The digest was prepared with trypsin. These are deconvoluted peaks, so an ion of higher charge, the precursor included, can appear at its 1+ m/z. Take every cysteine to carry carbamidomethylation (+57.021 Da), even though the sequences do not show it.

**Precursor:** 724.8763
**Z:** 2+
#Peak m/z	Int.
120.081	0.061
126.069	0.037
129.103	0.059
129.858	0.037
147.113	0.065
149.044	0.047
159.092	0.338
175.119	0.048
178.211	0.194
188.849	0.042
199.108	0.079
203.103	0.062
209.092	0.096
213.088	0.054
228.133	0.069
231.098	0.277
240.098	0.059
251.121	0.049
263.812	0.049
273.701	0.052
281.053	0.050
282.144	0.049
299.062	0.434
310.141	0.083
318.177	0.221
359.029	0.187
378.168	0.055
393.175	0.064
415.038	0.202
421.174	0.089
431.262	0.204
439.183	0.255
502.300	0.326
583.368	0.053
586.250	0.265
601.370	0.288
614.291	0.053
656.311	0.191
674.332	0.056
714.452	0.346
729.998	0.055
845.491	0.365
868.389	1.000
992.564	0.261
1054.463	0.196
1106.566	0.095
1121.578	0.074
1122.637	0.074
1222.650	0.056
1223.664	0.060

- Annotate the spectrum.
  y(1) +K at 147.113; y(3) +GN at 318.177; y(4) +L at 431.262; y(5) +A at 502.300; y(6) +V at 601.370; y(7) +L at 714.452; y(8) +M at 845.491; y(9) +F at 992.564; y(11) +TE at 1222.650; y(1)-H2O at 129.103; b(2)-H2O at 209.092; b(3)-H2O at 310.141; b(4)-H2O at 439.183; b(5)-H2O at 586.250; a(2) at 199.108; int(TEF) at 378.168; immonium F at 120.081

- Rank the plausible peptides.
  EPTEFMLVALGNK
Reliability: 0.99

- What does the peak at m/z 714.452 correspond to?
  m/z: 714.452 | Ion: y(7) | Description: the last 7 residues (LVALGNK), charge 1+

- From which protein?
  Sortilin-related receptor (LOC118267786, A0A9R0D2J0, Spodoptera frugiperda), residues 932 to 944; the same sequence is also encoded elsewhere (other genes: 2).

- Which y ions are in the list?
  y1, y3, y4, y5, y6, y7, y8, y9 and y11.